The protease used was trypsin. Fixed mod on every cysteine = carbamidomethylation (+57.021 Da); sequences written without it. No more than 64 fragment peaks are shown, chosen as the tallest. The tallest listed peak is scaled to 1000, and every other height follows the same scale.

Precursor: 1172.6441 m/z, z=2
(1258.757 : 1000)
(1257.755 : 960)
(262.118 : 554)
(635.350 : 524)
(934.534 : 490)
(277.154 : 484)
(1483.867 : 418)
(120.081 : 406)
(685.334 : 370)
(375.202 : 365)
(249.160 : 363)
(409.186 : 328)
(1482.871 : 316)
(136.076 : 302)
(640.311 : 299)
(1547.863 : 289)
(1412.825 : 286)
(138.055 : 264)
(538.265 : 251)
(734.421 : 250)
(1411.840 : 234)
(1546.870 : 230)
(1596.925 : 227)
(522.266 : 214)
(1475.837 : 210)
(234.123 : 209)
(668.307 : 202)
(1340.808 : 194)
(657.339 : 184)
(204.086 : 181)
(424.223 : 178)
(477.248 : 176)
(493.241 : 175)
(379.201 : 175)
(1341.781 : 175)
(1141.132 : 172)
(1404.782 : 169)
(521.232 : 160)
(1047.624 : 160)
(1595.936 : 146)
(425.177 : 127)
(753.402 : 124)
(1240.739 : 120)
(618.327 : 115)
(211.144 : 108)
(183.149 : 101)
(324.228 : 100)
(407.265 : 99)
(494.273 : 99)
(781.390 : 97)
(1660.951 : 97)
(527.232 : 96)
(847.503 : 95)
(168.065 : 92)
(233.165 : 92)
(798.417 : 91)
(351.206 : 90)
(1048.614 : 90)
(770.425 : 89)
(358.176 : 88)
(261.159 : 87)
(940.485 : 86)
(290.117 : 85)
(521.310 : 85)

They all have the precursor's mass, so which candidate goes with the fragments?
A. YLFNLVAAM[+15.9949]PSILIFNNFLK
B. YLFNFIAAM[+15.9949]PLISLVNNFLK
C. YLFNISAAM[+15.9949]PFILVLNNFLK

Answer: B
Matched b and y ions: 6 for A, 17 for B and 7 for C.

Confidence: almost certain
Annotation: 407.265 y3; 521.310 y4; 635.350 y5; 734.421 y6; 847.503 y7; 934.534 y8; 1047.624 y9; 1257.755 y11; 1404.782 y12; 1475.837 y13; 1546.870 y14; 277.154 b2; 424.223 b3; 538.265 b4; 685.334 b5; 798.417 b6; 940.485 b8; 618.327 y5-17; 1240.739 y11-17; 1482.871 y14-64; 668.307 b5-17; 781.390 b6-17; 249.160 a2; 657.339 a5; 770.425 a6; 183.149 internal PL-28; 211.144 internal PL; 233.165 internal LF-28; 234.123 internal FN-28; 261.159 internal LF; 262.118 internal FN; 290.117 internal AAM[+15.9949]; 324.228 internal PLI; 375.202 internal LFN; 409.186 internal FNF; 120.081 immonium F; 136.076 immonium Y; 1258.757 y11+i; 1483.867 y14-64+i; 1547.863 y14+i